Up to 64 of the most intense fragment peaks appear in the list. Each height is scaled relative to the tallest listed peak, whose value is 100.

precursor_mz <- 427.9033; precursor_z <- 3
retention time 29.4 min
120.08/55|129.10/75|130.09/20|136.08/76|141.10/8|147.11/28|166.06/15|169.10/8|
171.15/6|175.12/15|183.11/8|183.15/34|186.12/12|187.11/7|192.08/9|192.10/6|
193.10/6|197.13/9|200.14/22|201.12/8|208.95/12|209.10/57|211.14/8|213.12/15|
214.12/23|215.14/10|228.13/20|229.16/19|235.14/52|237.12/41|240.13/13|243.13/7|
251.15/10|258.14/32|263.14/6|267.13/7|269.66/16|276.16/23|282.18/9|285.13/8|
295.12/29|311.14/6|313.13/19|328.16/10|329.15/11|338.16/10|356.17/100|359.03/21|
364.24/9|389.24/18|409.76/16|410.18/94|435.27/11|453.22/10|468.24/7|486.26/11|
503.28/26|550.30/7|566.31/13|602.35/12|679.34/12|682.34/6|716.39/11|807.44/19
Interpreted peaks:
120.08 → immonium F
129.10 → y1-H2O
130.09 → y1-NH3
147.11 → y1
209.10 → b2
258.14 → y2-H2O
276.16 → y2
328.16 → int NVN
338.16 → b3-H2O
356.17 → b3
389.24 → y3
453.22 → b4
486.26 → y4-NH3
503.28 → y4
566.31 → b5
602.35 → y5
716.39 → y6
Peptide: AHFPINVNLEK [75%] or AHFPINVNIEK [25%]
Leucine and isoleucine cannot be told apart here.
Neutral mass: 1280.688 Da

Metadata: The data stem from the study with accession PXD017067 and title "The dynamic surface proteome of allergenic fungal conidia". The study profiles surface-exposed and secreted proteins of allergenic fungal conidia by trypsin shaving, comparing the Aspergillus fumigatus surface proteome across growth temperatures and germination stages, and extends the comparison to Alternaria alternata, Penicillium rubens and Cladosporium herbarum. Digestion protease: trypsin. Data were collected on Q Exactive.